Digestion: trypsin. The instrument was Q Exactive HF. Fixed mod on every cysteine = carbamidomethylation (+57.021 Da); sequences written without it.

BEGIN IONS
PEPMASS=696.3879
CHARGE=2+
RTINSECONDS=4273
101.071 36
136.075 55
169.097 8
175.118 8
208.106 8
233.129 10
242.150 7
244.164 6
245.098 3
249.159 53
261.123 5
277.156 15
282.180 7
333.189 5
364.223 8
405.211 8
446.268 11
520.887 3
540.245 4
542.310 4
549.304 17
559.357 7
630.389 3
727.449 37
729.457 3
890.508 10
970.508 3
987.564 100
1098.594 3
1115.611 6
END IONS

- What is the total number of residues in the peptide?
  It contains 12 residues.

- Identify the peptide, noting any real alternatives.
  {"YLQPYPAILSAR": 0.99}

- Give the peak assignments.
  101.07 -> imm(Q); 136.08 -> imm(Y); 169.10 -> int. PA; 175.12 -> y1; 233.13 -> int. PY-CO; 242.15 -> int. LQ; 249.16 -> a2; 261.12 -> int. PY; 277.16 -> b2; 282.18 -> int. PAI; 333.19 -> y3; 364.22 -> y7++; 405.21 -> b3; 446.27 -> y4; 549.30 -> y10-H2O++; 559.36 -> y5; 630.39 -> y6; 727.45 -> y7; 890.51 -> y8; 987.56 -> y9; 1098.59 -> y10-NH3; 1115.61 -> y10

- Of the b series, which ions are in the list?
  b2 and b3.

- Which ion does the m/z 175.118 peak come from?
  The peak at m/z 175.118 belongs to y1, i.e. the last residue (R), charge 1+.

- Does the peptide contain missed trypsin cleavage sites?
  Missed sites: 0.